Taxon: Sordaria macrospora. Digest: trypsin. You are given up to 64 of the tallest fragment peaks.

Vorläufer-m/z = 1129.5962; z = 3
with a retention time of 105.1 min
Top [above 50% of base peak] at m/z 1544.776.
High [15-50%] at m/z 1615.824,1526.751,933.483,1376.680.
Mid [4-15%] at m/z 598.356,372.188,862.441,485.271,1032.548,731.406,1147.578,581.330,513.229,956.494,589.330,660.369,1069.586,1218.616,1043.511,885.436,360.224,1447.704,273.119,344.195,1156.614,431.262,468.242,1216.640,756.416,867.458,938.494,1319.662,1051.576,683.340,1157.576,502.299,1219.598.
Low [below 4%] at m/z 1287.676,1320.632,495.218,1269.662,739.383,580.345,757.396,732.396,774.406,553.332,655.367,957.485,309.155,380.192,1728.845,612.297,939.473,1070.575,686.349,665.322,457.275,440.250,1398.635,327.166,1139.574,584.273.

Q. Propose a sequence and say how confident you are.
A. ASNVLLGTEAIFANGSLLAPAGTADVAMAASAANVK (0.99)

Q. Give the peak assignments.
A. 273.119: b3, 327.166: int. PAGT, 344.195: a4, 360.224: y3, 372.188: b4, 431.262: y4, 457.275: a5, 468.242: b5-NH3, 485.271: b5, 502.299: y5, 513.229: int. PAGTAD, 580.345: b6-H2O, 581.330: b6-NH3, 589.330: y6, 598.356: b6, 660.369: y7, 731.406: y8, 756.416: b8, 862.441: y9, 867.458: b9-H2O, 933.483: y10, 938.494: b10-H2O, 939.473: b10-NH3, 956.494: b10, 1032.548: y11, 1051.576: b11-H2O, 1069.586: b11, 1147.578: y12, 1218.616: y13, 1319.662: y14, 1376.680: y15, 1447.704: y16, 1526.751: y17-H2O, 1544.776: y17, 1615.824: y18

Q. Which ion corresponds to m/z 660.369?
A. What appears at m/z 660.369 is y7, namely the last 7 residues (ASAANVK), charge 1+.